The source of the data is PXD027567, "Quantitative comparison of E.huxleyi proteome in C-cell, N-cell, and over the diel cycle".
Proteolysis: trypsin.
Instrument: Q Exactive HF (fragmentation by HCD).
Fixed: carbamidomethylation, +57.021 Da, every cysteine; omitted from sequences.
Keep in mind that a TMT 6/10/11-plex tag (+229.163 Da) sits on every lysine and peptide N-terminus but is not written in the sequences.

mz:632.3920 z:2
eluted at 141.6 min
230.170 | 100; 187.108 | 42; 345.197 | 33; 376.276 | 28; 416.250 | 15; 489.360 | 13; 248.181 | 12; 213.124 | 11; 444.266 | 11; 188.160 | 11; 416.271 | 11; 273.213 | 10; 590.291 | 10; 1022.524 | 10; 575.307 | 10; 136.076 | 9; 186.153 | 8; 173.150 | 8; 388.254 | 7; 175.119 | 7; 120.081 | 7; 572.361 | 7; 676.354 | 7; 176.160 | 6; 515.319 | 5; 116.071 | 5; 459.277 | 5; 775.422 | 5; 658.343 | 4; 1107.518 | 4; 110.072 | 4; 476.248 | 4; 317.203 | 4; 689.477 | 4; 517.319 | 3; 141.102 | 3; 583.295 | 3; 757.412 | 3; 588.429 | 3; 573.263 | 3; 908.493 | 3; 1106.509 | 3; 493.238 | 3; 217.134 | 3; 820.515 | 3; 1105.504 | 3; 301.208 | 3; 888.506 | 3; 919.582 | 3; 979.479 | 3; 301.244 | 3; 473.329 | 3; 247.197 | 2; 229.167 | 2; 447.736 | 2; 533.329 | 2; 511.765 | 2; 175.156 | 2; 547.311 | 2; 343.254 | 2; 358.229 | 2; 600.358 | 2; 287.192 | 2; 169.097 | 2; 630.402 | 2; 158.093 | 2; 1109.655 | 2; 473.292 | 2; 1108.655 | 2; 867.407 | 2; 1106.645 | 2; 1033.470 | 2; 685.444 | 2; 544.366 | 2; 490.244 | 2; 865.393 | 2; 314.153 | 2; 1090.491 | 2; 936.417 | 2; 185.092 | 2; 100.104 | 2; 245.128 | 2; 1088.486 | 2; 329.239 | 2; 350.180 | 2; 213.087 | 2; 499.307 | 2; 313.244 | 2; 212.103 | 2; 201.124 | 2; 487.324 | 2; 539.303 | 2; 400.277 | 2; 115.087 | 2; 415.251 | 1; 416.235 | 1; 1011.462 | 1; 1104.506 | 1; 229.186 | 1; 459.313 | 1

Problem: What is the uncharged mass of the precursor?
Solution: 1262.769 Da, found by subtracting 1.00728 from the m/z and multiplying the difference by 2.

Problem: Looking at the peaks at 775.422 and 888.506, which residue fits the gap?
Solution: gap=113.084; residue=leucine or isoleucine (L/I); residue mass=113.084

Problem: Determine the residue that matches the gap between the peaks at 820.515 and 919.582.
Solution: The spacing of 99.067 matches valine (V), whose residue mass is 99.068.

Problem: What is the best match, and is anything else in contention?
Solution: DVMTVLK
Confidence in the match: 0.99

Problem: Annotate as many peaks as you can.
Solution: 230.170 = tag ion; 317.203 = a_1+; 345.197 = b_1+; 376.276 = y_1+; 416.271 = a_2+; 444.266 = b_2+; 489.360 = y_2+; 547.311 = a_3+; 575.307 = b_3+; 588.429 = y_3+; 658.343 = b_4-H2O+; 676.354 = b_4+; 689.477 = y_4+; 757.412 = b_5-H2O+; 775.422 = b_5+; 820.515 = y_5+; 888.506 = b_6+; 919.582 = y_6+

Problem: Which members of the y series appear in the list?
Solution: y1, y2, y3, y4, y5 and y6.

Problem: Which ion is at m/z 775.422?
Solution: m/z 775.422 is due to b_5+, that is, the first 5 residues (DVMTV), charge 1+.